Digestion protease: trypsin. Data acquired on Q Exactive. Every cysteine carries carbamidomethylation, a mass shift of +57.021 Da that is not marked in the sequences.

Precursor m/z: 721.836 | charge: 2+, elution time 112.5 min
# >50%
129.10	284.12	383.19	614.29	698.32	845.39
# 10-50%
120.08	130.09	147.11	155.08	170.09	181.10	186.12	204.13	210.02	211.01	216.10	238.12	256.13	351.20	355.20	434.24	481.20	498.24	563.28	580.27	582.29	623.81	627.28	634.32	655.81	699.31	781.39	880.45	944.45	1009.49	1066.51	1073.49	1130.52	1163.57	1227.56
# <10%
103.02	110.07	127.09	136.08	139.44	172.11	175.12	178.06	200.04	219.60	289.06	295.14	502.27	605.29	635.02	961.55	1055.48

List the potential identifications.
GGTPGEVFAEM(+15.99)FGK [0.99]

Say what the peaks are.
120.08 (imm F) | 127.09 (int(PG-CO)) | 129.10 (y1-H2O) | 130.09 (y1-NH3) | 147.11 (y1) | 155.08 (int(PG)) | 186.12 (y2-H2O) | 204.13 (y2) | 216.10 (b3) | 238.12 (int(GTP-H2O)) | 256.13 (int(GTP)) | 284.12 (int(PGE)) | 295.14 (b4-H2O) | 351.20 (y3) | 383.19 (int(PGEV)) | 434.24 (y4-CH4SO) | 481.20 (b6-H2O) | 498.24 (y4) | 563.28 (y5-CH4SO) | 580.27 (b7-H2O) | 582.29 (y11-CH4SO 2+) | 605.29 (y11-H2O 2+) | 614.29 (y11 2+) | 627.28 (y5) | 634.32 (y6-CH4SO) | 655.81 (y12-H2O 2+) | 698.32 (y6) | 781.39 (y7-CH4SO) | 845.39 (y7) | 880.45 (y8-CH4SO) | 944.45 (y8) | 1009.49 (y9-CH4SO) | 1055.48 (y9-H2O) | 1073.49 (y9) | 1130.52 (y10) | 1163.57 (y11-CH4SO) | 1227.56 (y11)

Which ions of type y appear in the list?
y1, y2, y3, y4, y5, y6, y7, y8, y9, y10 and y11.

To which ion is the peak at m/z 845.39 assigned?
m/z 845.39 = y7; the last 7 residues (FAEMFGK), charge 1+.

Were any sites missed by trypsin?
Count: 0.

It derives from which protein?
Pyruvate dehydrogenase E1 component subunit alpha (C3747_2g671, O96865, Trypanosoma cruzi), residues 114 to 127; the same sequence is also encoded elsewhere (other genes: 3).